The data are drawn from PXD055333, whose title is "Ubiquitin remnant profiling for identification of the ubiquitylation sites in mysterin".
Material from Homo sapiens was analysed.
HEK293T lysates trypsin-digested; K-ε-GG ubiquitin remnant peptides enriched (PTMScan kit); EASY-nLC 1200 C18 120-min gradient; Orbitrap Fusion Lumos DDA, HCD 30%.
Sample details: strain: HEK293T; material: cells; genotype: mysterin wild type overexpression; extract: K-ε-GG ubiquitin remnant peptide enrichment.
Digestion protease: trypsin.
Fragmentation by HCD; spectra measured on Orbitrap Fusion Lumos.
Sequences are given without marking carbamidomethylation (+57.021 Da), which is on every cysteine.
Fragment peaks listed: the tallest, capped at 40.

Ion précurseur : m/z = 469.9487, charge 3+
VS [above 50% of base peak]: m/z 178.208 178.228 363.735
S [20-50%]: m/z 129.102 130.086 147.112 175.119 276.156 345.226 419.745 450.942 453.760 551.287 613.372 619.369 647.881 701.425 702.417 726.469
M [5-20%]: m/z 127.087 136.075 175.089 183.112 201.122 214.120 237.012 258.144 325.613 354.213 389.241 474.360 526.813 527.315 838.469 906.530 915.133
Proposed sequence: IK[GG]TLHAQIIEK
Estimated probability: 0.99
Lower-ranked matches: nothing close
Modified residues: a diglycine remnant of ubiquitin on K2
Formula: C63H110N18O18
Precursor error: -0.2 ppm
Share of listed intensity explained: 40%
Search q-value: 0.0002
Protein's organism: Homo sapiens
Neutral mass: 1406.824 Da
Order not fixed by the main ion series: T3-L4, A6-Q7
What each peak is: 129.102 [y1-H2O] | 147.112 [y1] | 701.425 [y6] | 453.760 [b7²⁺] | 130.086 [y1-NH3] | 647.881 [y10²⁺] | 419.745 [y7²⁺] | 276.156 [y2] | 527.315 [y9²⁺ isotope] | 526.813 [y9²⁺] | 258.144 [y2-H2O] | 906.530 [b7] | 838.469 [y7] | 354.213 [b5²⁺] | 389.241 [y3]